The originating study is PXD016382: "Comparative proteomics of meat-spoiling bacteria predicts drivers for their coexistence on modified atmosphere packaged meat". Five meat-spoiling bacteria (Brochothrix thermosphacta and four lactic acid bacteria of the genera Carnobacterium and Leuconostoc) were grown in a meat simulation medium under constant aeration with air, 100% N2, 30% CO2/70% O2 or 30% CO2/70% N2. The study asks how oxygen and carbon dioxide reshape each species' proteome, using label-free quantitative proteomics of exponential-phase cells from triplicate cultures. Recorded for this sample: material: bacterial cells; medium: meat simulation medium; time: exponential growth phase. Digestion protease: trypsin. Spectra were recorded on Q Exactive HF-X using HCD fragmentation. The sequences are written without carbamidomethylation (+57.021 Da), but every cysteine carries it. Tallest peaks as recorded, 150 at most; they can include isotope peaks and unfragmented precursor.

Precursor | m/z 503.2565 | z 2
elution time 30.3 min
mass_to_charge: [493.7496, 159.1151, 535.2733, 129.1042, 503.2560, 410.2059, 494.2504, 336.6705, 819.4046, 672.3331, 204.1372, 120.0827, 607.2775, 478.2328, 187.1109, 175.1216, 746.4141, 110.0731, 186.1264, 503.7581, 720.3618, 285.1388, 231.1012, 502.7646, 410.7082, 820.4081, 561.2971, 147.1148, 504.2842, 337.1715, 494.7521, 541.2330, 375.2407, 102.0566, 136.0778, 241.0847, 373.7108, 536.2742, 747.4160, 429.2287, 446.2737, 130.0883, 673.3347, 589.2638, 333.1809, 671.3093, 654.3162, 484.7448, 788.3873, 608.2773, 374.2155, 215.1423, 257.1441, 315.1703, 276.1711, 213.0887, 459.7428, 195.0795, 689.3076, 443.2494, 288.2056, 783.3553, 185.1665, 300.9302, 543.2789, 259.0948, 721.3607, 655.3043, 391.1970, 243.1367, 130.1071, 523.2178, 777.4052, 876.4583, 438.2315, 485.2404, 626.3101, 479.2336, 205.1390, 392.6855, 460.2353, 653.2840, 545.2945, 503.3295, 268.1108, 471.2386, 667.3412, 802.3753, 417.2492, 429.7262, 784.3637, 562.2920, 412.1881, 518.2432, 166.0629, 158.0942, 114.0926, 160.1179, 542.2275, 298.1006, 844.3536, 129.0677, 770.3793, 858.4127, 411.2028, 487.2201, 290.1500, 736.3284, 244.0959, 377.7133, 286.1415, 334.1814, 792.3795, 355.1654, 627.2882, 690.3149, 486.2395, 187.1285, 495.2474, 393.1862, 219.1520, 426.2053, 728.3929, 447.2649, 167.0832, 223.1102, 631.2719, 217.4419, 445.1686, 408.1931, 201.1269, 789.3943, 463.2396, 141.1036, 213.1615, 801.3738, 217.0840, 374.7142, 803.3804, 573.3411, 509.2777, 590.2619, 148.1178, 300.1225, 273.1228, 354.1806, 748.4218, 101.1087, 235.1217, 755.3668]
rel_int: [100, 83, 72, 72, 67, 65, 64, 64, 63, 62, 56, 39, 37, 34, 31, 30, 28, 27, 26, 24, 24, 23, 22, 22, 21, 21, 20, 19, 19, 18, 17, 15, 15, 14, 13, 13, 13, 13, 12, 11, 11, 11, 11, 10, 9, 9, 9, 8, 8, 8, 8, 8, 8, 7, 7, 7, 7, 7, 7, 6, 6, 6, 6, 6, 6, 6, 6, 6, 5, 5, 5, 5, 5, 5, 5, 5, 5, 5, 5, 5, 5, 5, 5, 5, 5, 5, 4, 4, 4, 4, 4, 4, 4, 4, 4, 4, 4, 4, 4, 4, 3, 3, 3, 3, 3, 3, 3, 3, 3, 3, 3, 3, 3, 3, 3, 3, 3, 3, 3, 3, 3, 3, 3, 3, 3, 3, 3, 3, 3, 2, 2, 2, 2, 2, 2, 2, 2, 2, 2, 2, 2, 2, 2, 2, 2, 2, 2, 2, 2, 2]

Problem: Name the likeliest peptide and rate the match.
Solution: SVFHCVTR (99%)

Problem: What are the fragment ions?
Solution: Imm-H 110.0731 | Imm-F 120.0827 | y1-NH3 158.0942 | a2 159.1151 | a2+i 160.1179 | y1 175.1216 | b2 187.1109 | int(VT) 201.1269 | int(FH-CO) 257.1441 | y2 276.1711 | int(FH) 285.1388 | int(FH)+i 286.1415 | int(HC) 298.1006 | y5²⁺ 336.6705 | y5²⁺+i 337.1715 | y3 375.2407 | y6²⁺ 410.2059 | y6²⁺+i 410.7082 | a4 443.2494 | int(FHC) 445.1686 | y7²⁺ 459.7428 | b4 471.2386 | parent²⁺ 503.2560 | parent²⁺+i 503.7581 | y4-NH3 518.2432 | y4 535.2733 | y4+i 536.2742 | b5 631.2719 | y5-NH3 655.3043 | y5 672.3331 | y5+i 673.3347 | y6-NH3 802.3753 | y6-NH3+i 803.3804 | y6 819.4046 | y6+i 820.4081

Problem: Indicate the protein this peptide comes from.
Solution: PTS transporter subunit EIIC (RAK27_12905, A0AAW9K488, Carnobacterium maltaromaticum), residues 23 to 30.